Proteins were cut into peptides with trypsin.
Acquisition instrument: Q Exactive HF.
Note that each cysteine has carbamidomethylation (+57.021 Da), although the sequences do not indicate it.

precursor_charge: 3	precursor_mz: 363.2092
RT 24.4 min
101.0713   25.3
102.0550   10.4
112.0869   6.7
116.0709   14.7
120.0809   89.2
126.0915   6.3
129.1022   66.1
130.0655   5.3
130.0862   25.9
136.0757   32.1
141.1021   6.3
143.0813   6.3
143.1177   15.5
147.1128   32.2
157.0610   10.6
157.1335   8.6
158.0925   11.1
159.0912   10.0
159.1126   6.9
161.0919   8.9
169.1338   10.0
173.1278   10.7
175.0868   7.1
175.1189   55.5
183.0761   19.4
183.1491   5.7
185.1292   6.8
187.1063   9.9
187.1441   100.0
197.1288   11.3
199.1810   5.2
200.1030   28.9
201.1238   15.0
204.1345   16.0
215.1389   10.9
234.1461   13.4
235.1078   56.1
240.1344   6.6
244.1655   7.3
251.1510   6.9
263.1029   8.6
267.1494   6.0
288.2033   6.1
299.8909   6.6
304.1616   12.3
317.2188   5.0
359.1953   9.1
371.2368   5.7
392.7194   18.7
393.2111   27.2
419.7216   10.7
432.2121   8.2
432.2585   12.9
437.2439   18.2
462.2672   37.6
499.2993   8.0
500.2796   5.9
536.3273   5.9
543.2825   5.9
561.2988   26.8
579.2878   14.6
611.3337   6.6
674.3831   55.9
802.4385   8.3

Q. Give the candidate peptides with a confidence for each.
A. TLAQLEKER
P(correct): 90%

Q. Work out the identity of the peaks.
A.
ion	m/z
y1	175.12
y2	304.16
y3	432.26
y4	561.30
y5	674.38
y6	802.44
y7²⁺	437.24
b2	215.14
y1-NH3	158.09
y6-H2O²⁺	392.72
y6-NH3²⁺	393.21
b2-H2O	197.13
a2	187.14
imm(Q)	101.07
imm(E)	102.06
imm(R-NH3)	112.09

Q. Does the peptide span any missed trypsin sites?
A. Uncut after K7; total 1.

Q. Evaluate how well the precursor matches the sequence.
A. By calculation the m/z is 363.2084, which means an error of +2.2 ppm.

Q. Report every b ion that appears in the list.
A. b2.